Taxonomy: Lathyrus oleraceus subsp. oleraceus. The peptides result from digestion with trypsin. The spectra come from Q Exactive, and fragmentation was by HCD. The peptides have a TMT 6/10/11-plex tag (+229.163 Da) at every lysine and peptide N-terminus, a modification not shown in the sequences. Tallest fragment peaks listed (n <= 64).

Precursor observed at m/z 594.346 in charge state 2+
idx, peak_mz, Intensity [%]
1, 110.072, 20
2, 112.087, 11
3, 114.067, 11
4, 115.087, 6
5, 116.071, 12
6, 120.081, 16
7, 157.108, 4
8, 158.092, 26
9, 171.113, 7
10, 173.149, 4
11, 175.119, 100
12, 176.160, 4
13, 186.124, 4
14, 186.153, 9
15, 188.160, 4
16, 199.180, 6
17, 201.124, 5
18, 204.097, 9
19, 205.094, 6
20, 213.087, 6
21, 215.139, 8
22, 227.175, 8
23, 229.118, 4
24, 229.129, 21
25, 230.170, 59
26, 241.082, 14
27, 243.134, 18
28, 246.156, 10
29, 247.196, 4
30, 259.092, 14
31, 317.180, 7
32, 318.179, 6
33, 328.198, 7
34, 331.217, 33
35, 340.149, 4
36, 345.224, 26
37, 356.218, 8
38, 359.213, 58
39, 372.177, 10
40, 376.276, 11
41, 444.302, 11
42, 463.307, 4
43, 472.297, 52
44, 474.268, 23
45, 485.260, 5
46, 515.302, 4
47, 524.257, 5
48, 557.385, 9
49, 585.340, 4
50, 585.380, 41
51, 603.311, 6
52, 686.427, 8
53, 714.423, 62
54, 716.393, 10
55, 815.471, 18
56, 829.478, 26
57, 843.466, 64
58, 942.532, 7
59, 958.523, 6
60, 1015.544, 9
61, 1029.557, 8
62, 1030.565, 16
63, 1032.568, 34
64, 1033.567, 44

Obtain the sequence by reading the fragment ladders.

A precursor at m/z 594.346 with charge 2+ means a neutral mass of 1186.677 Da.

y ladder (C-terminus first), start = water + proton (19.018):
y1 175.119: +156.101 = R
y2 246.156: +71.037 = A
y3 345.224: +99.068 = V
y4 474.268: +129.044 = E
y5 603.311: +129.043 = E
y6 716.393: +113.082 = L/I
y7 829.478: +113.085 = L/I
From the final y ion to the full peptide (MH+): 358.21 = E with the terminal +229.16

b ladder, starting at 1.007 for a proton, read from the N-terminus:
b1 359.213: +358.206 = E with the terminal +229.16
b2 472.297: +113.084 = L/I
b3 585.380: +113.083 = L/I
b4 714.423: +129.043 = E
b5 843.466: +129.043 = E
b6 942.532: +99.066 = V
From the last b ion up to MH+ less water: 227.14 = a gap consistent with A + R, or L/I + N, or Q + V

The peptide in the match is ELLEEVAR, at 1186.676 Da by calculation. The masses do not tell L from I, so that choice is not read from the ladders.

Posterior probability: 0.99
Assignments:
  112.087 Imm-R-NH3
  157.108 y1-H2O
  158.092 y1-NH3
  171.113 int. VA
  175.119 y1
  199.180 int. LL-CO
  201.124 int. EV-CO
  215.139 int. LE-CO
  227.175 int. LL
  229.118 int. EV
  229.129 y2-NH3
  230.170 cleaved tag
  241.082 int. EE-H2O
  243.134 int. LE
  246.156 y2
  259.092 int. EE
  328.198 y3-NH3
  331.217 a1
  345.224 y3
  356.218 int. LLE
  359.213 b1
  372.177 int. LEE
  444.302 a2
  472.297 b2
  474.268 y4
  485.260 int. LLEE
  557.385 a3
  585.340 p-H2O^2
  585.380 b3
  603.311 y5
  686.427 a4
  714.423 b4
  716.393 y6
  815.471 a5
  829.478 y7
  843.466 b5
  942.532 b6